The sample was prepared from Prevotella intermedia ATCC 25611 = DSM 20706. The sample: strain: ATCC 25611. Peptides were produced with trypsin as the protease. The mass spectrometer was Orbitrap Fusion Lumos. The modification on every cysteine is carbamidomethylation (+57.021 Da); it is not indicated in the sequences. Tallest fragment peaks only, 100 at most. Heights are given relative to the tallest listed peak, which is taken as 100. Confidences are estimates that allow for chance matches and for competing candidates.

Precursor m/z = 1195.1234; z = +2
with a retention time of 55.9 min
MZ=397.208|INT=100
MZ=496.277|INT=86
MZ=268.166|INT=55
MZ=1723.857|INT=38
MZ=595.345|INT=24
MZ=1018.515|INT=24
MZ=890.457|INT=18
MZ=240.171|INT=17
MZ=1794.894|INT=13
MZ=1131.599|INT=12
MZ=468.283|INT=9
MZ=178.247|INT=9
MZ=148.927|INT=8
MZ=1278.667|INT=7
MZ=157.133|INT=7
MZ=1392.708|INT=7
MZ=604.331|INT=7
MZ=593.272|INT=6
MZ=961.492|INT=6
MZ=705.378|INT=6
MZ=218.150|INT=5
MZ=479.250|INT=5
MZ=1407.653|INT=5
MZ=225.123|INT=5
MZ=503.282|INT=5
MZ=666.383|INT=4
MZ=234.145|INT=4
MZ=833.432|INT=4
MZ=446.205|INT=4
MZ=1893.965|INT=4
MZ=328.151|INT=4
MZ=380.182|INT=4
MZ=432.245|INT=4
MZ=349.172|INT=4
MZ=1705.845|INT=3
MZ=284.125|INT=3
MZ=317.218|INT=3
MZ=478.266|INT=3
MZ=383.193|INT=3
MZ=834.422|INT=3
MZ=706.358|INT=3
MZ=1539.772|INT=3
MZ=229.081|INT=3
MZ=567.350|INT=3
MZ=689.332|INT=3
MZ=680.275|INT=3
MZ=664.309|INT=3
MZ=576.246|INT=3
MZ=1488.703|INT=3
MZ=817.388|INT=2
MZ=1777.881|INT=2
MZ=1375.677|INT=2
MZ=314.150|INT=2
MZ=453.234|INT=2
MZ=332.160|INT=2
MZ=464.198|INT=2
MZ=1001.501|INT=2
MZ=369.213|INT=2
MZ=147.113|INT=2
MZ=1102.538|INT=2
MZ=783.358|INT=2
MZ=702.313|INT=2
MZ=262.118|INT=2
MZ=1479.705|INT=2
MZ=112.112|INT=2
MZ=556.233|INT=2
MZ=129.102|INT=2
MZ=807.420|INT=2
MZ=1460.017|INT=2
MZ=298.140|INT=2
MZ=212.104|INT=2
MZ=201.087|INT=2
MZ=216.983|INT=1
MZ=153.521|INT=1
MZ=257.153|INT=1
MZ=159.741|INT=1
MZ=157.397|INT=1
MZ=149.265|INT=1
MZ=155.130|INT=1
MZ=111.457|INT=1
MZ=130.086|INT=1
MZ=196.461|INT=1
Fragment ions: 112.112 = a1 | 129.102 = y1-H2O | 130.086 = y1-NH3 | 147.113 = y1 | 218.150 = y2 | 240.171 = a2 | 262.118 = FN internal | 268.166 = b2 | 314.150 = PSF-H2O internal | 317.218 = y3 | 332.160 = PSF internal | 369.213 = a3 | 380.182 = b3-NH3 | 397.208 = b3 | 432.245 = y4 | 446.205 = PSFN internal | 468.283 = a4 | 478.266 = b4-H2O | 479.250 = b4-NH3 | 496.277 = b4 | 503.282 = y5 | 567.350 = a5 | 593.272 = PSFNF internal | 595.345 = b5 | 604.331 = y6 | 666.383 = b6 | 705.378 = y7 | 706.358 = PSFNFL internal | 833.432 = y9 | 890.457 = y10 | 961.492 = y11 | 1018.515 = y12 | 1131.599 = y13 | 1278.667 = y14 | 1375.677 = y15-NH3 | 1392.708 = y15 | 1539.772 = y16 | 1705.845 = y18-H2O | 1723.857 = y18 | 1777.881 = y19-NH3 | 1794.894 = y19 | 1893.965 = y20
Shortlist: {"[Delta:H(2)C(2)]-IQEVVAPSFNFLGAGGATTADVAK": "high"}
Matched intensity: 82%; Bond coverage: 20 of 23; Observed mass: 2388.232 Da